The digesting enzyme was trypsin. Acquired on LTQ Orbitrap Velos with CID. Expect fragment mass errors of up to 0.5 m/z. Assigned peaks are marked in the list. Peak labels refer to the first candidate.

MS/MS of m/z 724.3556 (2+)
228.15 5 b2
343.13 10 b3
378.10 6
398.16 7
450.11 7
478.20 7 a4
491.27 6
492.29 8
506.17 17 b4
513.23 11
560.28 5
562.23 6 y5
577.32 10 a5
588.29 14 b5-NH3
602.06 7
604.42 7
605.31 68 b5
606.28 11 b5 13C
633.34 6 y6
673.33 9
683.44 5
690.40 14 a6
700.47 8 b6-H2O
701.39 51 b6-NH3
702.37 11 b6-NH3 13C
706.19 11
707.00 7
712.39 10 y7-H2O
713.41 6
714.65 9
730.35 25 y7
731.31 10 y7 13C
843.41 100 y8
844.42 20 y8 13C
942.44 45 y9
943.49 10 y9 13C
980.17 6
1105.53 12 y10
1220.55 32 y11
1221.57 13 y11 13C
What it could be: {"NIDYVIPANDDAK": "99%"}
Elemental formula: C63H98N16O23 | Calculated monoisotopic mass: 1446.6991 Da | Mass error: -1.7 ppm | Cleavages seen: 7 of 12 | Observed mass: 1446.697 Da | Residues whose order the peaks leave open: N1-I2, N9-K13